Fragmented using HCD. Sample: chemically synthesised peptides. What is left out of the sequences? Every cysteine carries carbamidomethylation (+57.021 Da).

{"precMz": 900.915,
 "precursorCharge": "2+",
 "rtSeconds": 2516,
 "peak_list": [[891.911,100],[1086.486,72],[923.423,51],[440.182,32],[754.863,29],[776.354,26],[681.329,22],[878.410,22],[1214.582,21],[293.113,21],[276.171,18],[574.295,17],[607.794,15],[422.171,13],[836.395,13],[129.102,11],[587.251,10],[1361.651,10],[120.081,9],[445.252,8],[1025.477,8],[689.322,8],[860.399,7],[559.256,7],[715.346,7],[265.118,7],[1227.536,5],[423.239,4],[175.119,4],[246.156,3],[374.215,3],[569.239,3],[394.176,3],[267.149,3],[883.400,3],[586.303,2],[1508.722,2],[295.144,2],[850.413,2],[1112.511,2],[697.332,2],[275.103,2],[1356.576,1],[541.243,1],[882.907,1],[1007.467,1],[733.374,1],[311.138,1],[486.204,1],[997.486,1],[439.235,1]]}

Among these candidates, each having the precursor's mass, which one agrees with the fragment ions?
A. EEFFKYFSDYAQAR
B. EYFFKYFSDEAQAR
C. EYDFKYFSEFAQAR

Choose B, EYFFKYFSDEAQAR.

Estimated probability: 99%
Marked peaks:
120.081  immonium F
175.119  y1
246.156  y2
265.118  a2
267.149  internal-FF-CO
275.103  b2-H2O
276.171  internal-FK
293.113  b2
295.144  internal-FF
311.138  internal-YF
374.215  y3
422.171  b3-H2O
423.239  internal-FFK
439.235  internal-FKY
440.182  b3
445.252  y4
559.256  a4
569.239  b4-H2O
574.295  y5
586.303  internal-YFFK
587.251  b4
607.794  y10^2+
681.329  y11^2+
689.322  y6
697.332  b5-H2O
715.346  b5
754.863  y12^2+
776.354  y7
836.395  y13^2+
850.413  a6
860.399  b6-H2O
878.410  b6
891.911  parent-H2O^2+
923.423  y8
997.486  a7
1007.467  b7-H2O
1025.477  b7
1086.486  y9
1112.511  b8
1214.582  y10
1227.536  b9
1356.576  b10
1361.651  y11
1508.722  y12